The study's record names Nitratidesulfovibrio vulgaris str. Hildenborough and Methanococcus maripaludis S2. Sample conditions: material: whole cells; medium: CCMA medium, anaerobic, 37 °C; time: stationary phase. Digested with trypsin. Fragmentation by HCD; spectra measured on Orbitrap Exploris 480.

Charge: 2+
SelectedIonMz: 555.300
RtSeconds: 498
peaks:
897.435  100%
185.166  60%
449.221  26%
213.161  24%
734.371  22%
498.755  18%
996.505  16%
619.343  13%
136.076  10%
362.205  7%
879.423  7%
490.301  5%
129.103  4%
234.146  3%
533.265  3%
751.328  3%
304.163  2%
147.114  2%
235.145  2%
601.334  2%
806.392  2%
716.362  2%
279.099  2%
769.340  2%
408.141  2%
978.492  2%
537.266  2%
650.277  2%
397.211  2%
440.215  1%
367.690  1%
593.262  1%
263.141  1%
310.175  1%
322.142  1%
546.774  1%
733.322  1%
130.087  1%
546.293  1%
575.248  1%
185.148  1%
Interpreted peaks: {"y1-18": 129.103, "y1-17": 130.087, "immonium Y": 136.076, "y1": 147.114, "a2": 185.166, "b2": 213.161, "internal VY-28": 235.145, "internal VY": 263.141, "internal YD": 279.099, "y6^2+": 310.175, "y4": 362.205, "y7^2+": 367.690, "internal YDE": 408.141, "y8-18^2+": 440.215, "y8^2+": 449.221, "y5": 490.301, "y9^2+": 498.755, "p-18^2+": 546.293, "y6-18": 601.334, "y6": 619.343, "y7-18": 716.362, "y7": 734.371, "y8-18": 879.423, "y8": 897.435, "y9-18": 978.492, "y9": 996.505}
Peptide matches:
#1 IVYDEKGGTK - 99%
PTMs: none
Elemental formula: C49H80N12O17
Theoretical neutral mass: 1108.5764 Da
Share of listed intensity explained: 92%
Bonds covered: 7 of 9
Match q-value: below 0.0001
Source protein: Phosphoenolpyruvate synthase (DVU_1833, Q72B07)
Position in protein: 366-375